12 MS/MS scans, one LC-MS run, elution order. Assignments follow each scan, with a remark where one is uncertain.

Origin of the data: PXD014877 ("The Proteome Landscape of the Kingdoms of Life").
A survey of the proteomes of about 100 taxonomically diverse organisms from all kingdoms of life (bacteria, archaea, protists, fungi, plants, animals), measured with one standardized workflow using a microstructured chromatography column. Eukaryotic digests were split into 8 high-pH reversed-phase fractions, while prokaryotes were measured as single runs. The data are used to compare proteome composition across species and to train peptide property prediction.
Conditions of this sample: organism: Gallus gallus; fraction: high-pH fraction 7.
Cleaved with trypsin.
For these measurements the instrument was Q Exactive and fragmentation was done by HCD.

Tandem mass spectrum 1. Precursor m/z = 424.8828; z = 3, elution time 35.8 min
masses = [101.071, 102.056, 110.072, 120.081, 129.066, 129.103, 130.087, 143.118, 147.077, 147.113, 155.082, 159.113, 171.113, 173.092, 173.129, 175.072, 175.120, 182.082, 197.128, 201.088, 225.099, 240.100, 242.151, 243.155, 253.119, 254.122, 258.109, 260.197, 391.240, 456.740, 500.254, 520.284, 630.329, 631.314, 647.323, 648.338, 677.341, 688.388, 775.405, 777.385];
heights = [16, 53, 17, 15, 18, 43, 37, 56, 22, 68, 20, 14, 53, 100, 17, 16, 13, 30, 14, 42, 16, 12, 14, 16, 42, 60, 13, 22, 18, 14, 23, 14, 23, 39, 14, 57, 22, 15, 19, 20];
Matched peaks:
110.072	imm(H)
120.081	imm(F)
129.103	y1-H2O
130.087	y1-NH3
147.077	a2
147.113	y1
159.113	y3²⁺
175.072	b2
260.197	y2
456.740	y8²⁺
500.254	y9²⁺
775.405	y7
Ranking:
* SSVSHSHFSGLK	high, 99%
Calculated monoisotopic mass: 1271.6258 Da; Precursor mass error: +0.6 ppm; Share of listed intensity explained: 27%; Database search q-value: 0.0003; Precursor neutral mass: 1271.627 Da

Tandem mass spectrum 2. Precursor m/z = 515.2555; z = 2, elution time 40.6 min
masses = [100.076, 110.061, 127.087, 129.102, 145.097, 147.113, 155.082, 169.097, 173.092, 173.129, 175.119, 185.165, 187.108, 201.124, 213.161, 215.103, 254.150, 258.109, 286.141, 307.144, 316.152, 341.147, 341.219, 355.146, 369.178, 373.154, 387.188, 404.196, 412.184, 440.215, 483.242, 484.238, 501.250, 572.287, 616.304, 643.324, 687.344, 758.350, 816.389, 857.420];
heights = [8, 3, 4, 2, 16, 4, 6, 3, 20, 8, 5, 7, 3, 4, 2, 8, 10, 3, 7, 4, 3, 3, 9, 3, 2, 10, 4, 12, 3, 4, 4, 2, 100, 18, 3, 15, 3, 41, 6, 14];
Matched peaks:
129.102	y1-H2O
145.097	a2
147.113	y1
155.082	b2-H2O
169.097	internal AP
173.092	b2
173.129	internal TV-CO
187.108	internal VD-CO
201.124	internal TV
215.103	internal VD
254.150	b3-H2O
258.109	internal DAA
286.141	internal VDA
307.144	y2
316.152	internal TVD
355.146	internal PPC[Carbamidomethyl]
369.178	b4-H2O
387.188	b4
404.196	y3
440.215	b5-H2O
483.242	y4-H2O
501.250	y4
572.287	y5
643.324	y6
758.350	y7
857.420	y8
Ranking:
* ATVDAAPPC[Carbamidomethyl]K	high, 99%
Calculated monoisotopic mass: 1028.4961 Da; Precursor mass error: +0.4 ppm; Share of listed intensity explained: 83%; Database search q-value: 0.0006; Precursor neutral mass: 1028.496 Da

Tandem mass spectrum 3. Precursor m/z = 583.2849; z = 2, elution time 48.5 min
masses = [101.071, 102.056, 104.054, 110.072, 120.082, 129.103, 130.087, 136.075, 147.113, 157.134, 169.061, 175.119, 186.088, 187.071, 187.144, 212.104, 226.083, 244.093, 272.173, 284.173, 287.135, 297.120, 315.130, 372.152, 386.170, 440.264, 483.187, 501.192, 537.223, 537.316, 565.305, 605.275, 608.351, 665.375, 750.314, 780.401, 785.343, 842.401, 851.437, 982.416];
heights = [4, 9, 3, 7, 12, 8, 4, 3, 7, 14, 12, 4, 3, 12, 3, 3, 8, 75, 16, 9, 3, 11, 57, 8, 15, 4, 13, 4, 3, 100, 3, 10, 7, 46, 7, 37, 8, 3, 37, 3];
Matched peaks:
102.056	a1
169.061	b2-H2O
175.119	y1
186.088	internal GGA
187.071	b2
226.083	b3-H2O
244.093	b3
272.173	y2
287.135	a4
297.120	b4-H2O
315.130	b4
386.170	b5
440.264	y4
483.187	b6-H2O
501.192	b6
537.316	y5
608.351	y6
665.375	y7
780.401	y8
851.437	y9
Ranking:
* [Acetyl]-SGGAADGAPPAPR	high, 99%
Calculated monoisotopic mass: 1164.5523 Da; Precursor mass error: +2.5 ppm; Share of listed intensity explained: 79%; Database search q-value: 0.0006; Precursor neutral mass: 1164.555 Da

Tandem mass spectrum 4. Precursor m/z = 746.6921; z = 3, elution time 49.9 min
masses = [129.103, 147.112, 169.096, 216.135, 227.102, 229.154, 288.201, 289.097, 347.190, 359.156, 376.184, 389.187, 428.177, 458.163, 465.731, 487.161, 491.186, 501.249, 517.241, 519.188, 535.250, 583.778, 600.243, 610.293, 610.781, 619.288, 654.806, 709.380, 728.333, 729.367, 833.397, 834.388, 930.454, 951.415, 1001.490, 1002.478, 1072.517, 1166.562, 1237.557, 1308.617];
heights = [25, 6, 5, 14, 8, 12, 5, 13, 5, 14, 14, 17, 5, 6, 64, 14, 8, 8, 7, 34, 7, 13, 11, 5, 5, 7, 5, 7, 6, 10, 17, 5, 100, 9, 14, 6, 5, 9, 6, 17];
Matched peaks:
129.103	y1-H2O
147.112	y1
169.096	internal PA
216.135	b2
227.102	internal PE
347.190	y3
465.731	y9²⁺
501.249	y10²⁺
583.778	b13²⁺
610.293	b14-H2O²⁺
610.781	b14-NH3²⁺
619.288	b14²⁺
654.806	b15²⁺
709.380	b7
833.397	y8
930.454	y9
1001.490	y10
1072.517	y11
1166.562	b13
1237.557	b14
1308.617	b15
Ranking:
* SKPEPAVNGGGGDAAPSGNEVAEK	fairly high, 90%
Calculated monoisotopic mass: 2237.0560 Da; Precursor mass error: -0.7 ppm; Share of listed intensity explained: 63%; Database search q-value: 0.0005; Precursor neutral mass: 2237.054 Da

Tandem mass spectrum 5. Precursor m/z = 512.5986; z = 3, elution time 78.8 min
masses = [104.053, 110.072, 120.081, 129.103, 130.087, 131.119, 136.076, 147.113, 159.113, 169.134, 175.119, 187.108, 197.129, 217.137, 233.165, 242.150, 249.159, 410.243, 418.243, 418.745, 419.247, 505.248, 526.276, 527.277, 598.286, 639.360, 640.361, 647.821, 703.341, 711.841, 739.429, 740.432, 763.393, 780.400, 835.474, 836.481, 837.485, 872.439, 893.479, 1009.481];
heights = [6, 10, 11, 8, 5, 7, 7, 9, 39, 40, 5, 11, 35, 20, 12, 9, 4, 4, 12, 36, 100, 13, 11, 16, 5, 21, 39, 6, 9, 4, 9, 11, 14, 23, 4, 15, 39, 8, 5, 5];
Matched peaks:
104.053	imm(M)
110.072	imm(H)
129.103	y1-H2O
130.087	y1-NH3
147.113	y1
242.150	b2
505.248	y9²⁺
598.286	y10²⁺
647.821	y11²⁺
703.341	y12-NH3²⁺
711.841	y12²⁺
872.439	y8
1009.481	y9
Ranking:
* IQVWHAEHSGMLK	fairly high, 90%
Calculated monoisotopic mass: 1534.7715 Da; Precursor mass error: +1.6 ppm; Share of listed intensity explained: 15%; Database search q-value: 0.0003; Precursor neutral mass: 1534.774 Da

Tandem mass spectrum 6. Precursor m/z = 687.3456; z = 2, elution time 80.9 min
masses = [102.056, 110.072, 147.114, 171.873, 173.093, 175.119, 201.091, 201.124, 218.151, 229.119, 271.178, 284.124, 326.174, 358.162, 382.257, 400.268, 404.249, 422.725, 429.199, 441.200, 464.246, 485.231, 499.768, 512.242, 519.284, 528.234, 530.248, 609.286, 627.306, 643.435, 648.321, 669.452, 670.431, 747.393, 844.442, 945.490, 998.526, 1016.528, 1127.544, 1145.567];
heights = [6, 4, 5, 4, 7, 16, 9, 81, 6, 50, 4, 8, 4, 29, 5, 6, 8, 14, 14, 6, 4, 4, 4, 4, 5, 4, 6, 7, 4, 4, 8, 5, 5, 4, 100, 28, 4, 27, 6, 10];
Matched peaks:
102.056	imm(E)
147.114	y1
173.093	internal AT
201.124	a2
218.151	y2
229.119	b2
326.174	internal PVE
358.162	b3
404.249	y4
422.725	y8²⁺
429.199	b4
441.200	internal PVED
464.246	y9-H2O²⁺
499.768	y10-H2O²⁺
512.242	b5-H2O
519.284	y5
528.234	internal PVEDS
530.248	b5
609.286	b6-H2O
627.306	b6
648.321	y6
747.393	y7
844.442	y8
945.490	y9
998.526	y10-H2O
1016.528	y10
1145.567	y11
Ranking:
* DLEATPVEDSVAK	high, 99%
Calculated monoisotopic mass: 1372.6722 Da; Precursor mass error: +3.2 ppm; Share of listed intensity explained: 85%; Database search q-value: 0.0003; Precursor neutral mass: 1372.677 Da

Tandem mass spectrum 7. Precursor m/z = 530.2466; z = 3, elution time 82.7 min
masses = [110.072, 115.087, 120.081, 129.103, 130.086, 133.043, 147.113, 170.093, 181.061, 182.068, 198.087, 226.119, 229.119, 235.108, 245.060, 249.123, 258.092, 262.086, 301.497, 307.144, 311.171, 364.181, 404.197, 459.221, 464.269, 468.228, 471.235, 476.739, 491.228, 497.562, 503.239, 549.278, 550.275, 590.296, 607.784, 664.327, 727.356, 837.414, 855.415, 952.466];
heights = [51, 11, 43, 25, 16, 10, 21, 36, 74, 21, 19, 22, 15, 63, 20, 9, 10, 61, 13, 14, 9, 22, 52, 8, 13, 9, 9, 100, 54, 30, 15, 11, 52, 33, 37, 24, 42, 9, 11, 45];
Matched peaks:
110.072	imm(H)
120.081	imm(F)
129.103	y1-H2O
130.086	y1-NH3
133.043	imm(C(cam))
147.113	y1
198.087	b2-CH4SO
226.119	internal PQ
229.119	internal LD
245.060	b2-NH3
258.092	internal PC[Carbamidomethyl]
262.086	b2
307.144	y2
311.171	b3-CH4SO
364.181	y6²⁺
404.197	y3
468.228	y8-NH3²⁺
476.739	y8²⁺
491.228	y4
549.278	internal PQHVS
550.275	y9²⁺
590.296	y5
607.784	y10²⁺
664.327	y11²⁺
727.356	y6
855.415	y7
952.466	y8
Ranking:
* NM[Oxidation]LDFPQHVSPC[Carbamidomethyl]K	high, 99%
Calculated monoisotopic mass: 1587.7174 Da; Precursor mass error: +0.4 ppm; Share of listed intensity explained: 73%; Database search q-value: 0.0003; Precursor neutral mass: 1587.718 Da

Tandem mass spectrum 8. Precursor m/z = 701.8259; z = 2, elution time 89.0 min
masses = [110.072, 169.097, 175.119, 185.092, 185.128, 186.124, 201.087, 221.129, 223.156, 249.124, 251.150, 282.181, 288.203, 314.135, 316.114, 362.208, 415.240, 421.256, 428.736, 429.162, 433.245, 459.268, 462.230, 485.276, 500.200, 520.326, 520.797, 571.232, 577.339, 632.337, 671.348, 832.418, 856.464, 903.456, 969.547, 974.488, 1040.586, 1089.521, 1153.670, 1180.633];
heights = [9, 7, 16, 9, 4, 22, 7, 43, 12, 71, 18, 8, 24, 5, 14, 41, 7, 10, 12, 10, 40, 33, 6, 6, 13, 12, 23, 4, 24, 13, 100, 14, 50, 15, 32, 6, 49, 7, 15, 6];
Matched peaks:
175.119	y1
185.092	b2
314.135	b3
429.162	b4
462.230	y4
500.200	b5
571.232	b6
632.337	y6
832.418	y8
903.456	y9
974.488	y10
1089.521	y11
Ranking:
* [Acetyl]-AAEDAAEAGLSAER	fairly high, 90%
Calculated monoisotopic mass: 1401.6372 Da; Precursor mass error: +0.0 ppm; Share of listed intensity explained: 15%; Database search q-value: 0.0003; Precursor neutral mass: 1401.637 Da

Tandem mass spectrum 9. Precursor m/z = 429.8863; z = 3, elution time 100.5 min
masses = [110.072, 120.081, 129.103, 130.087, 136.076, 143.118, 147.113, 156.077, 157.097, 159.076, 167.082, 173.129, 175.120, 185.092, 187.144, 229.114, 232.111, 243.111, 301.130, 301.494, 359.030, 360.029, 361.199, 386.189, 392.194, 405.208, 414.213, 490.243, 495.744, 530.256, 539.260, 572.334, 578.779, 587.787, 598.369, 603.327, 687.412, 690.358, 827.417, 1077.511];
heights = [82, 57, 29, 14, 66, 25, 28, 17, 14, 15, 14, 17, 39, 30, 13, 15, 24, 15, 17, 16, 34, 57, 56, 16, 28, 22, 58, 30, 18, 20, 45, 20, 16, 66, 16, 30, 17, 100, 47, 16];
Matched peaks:
110.072	imm(H)
136.076	imm(Y)
157.097	internal PS-CO
167.082	internal PS-H2O
175.120	y1
185.092	internal PS
301.130	internal YH
361.199	y2
392.194	y9³⁺
405.208	y6-H2O²⁺
414.213	y6²⁺
490.243	y3
495.744	y7²⁺
530.256	y8-H2O²⁺
539.260	y8²⁺
578.779	y9-H2O²⁺
587.787	y9²⁺
603.327	y4
690.358	y5
827.417	y6
1077.511	y8
Ranking:
* LPSYHSLEWR	high, 99%
Calculated monoisotopic mass: 1286.6408 Da; Precursor mass error: -2.9 ppm; Share of listed intensity explained: 65%; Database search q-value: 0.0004; Precursor neutral mass: 1286.637 Da

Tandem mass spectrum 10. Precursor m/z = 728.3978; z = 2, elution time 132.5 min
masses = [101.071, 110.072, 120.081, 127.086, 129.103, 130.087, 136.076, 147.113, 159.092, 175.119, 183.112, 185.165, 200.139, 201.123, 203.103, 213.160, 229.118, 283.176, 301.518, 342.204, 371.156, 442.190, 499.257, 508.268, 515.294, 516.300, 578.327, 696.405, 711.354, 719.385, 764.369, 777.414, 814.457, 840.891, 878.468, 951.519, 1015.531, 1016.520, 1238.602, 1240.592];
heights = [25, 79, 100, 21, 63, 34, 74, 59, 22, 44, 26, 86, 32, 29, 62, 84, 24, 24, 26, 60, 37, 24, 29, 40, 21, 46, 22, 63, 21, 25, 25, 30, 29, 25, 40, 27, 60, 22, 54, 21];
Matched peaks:
110.072	imm(H)
129.103	y1-H2O
130.087	y1-NH3
147.113	y1
201.123	a2
229.118	b2
342.204	b3
499.257	y9-H2O²⁺
508.268	y9²⁺
578.327	b5
719.385	prec-H2O²⁺
777.414	y7
878.468	y8
1015.531	y9
Ranking:
* LDLVHTAALM[Oxidation]LDK	high, 99%
Calculated monoisotopic mass: 1454.7803 Da; Precursor mass error: +0.5 ppm; Share of listed intensity explained: 36%; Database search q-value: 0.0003; Precursor neutral mass: 1454.781 Da

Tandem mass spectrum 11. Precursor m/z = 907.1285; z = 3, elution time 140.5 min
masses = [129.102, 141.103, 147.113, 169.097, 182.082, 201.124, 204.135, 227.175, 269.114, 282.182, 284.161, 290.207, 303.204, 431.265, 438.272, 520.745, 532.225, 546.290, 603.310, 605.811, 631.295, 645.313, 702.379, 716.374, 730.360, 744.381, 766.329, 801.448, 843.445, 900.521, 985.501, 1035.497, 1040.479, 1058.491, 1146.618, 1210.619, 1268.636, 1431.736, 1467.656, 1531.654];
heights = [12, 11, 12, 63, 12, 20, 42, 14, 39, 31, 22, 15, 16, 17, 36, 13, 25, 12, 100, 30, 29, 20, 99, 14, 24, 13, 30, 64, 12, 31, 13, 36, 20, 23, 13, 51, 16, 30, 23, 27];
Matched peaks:
129.102	y1-H2O
147.113	y1
438.272	y4
605.811	y11²⁺
985.501	y9
1040.479	b12-H2O
1058.491	b12
1146.618	y11-CH4SO
1210.619	y11
1268.636	b14
Ranking:
* TPPQAFGGASGSPLLQPQTDAM[Oxidation]LPPPK	low, 60%
Precursor neutral mass: 2718.364 Da

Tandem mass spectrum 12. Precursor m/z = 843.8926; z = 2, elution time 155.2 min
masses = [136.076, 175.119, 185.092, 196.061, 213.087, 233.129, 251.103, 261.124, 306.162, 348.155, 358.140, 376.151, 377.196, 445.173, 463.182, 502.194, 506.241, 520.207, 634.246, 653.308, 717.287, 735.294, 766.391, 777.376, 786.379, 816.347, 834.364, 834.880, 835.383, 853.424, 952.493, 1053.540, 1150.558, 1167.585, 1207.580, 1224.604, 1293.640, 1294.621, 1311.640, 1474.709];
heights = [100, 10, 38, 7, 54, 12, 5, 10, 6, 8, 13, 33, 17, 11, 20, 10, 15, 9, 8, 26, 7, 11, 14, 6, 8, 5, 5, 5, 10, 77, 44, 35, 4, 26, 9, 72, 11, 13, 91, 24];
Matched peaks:
136.076	imm(Y)
175.119	y1
185.092	a2
213.087	b2
233.129	internal PY-CO
251.103	internal YS
261.124	internal PY
306.162	y2
348.155	a3
358.140	b3-H2O
376.151	b3
377.196	y3
445.173	b4-H2O
463.182	b4
502.194	b5-H2O
506.241	y4
520.207	b5
634.246	b6
653.308	y5
717.287	b7-H2O
735.294	b7
766.391	y6
777.376	y14-H2O²⁺
786.379	y14²⁺
816.347	b8-H2O
834.364	b8
835.383	prec-NH3²⁺
853.424	y7
952.493	y8
1053.540	y9
1150.558	y10-NH3
1167.585	y10
1207.580	y11-NH3
1224.604	y11
1294.621	y12-NH3
1311.640	y12
1474.709	y13
Ranking:
* DPYSGNTVSLFEAMR	high, 99%
Calculated monoisotopic mass: 1685.7719 Da; Precursor mass error: -0.8 ppm; Share of listed intensity explained: 97%; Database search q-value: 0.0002; Precursor neutral mass: 1685.771 Da